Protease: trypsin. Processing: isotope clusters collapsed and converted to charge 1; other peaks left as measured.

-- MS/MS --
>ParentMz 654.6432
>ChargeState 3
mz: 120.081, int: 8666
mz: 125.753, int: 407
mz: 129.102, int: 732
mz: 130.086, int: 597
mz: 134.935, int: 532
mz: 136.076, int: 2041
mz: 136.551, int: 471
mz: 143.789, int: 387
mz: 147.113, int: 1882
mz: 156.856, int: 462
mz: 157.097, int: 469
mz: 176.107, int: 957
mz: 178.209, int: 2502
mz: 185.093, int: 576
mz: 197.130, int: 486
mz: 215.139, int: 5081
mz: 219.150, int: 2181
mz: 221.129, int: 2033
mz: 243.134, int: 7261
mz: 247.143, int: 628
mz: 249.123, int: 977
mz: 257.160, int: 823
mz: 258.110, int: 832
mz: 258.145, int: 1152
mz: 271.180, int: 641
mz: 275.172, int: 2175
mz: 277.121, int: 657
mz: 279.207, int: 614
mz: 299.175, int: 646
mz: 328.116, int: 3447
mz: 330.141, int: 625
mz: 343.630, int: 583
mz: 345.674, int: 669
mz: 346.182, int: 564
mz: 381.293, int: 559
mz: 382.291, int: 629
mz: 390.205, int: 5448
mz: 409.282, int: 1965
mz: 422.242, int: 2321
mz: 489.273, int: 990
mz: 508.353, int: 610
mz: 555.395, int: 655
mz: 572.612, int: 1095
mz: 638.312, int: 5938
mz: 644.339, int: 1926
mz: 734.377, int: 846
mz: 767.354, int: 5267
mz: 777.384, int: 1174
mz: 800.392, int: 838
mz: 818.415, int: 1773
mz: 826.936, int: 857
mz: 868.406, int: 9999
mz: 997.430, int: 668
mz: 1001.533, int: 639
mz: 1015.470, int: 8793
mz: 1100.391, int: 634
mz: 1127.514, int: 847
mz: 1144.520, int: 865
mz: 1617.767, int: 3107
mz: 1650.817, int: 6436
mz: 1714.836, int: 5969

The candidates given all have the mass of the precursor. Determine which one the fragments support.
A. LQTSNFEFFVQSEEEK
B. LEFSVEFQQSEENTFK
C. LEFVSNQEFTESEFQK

Answer: C
b and y ions matched in the spectrum: 1 for A, 5 for B and 12 for C.

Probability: 0.99
Annotated peaks:
imm F: 120.081
y1-18: 129.102
y1-17: 130.086
y1: 147.113
a2: 215.139
FV-28 internal: 219.150
FT-28 internal: 221.129
b2: 243.134
FV internal: 247.143
FT internal: 249.123
y2-18: 257.160
QE internal: 258.110
y2-17: 258.145
y2: 275.172
EF internal: 277.121
SNQ internal: 330.141
b3: 390.205
y3: 422.242
b4: 489.273
y5: 638.312
y6: 767.354
b7-18: 800.392
b7: 818.415
y7: 868.406
y8: 1015.470
y9: 1144.520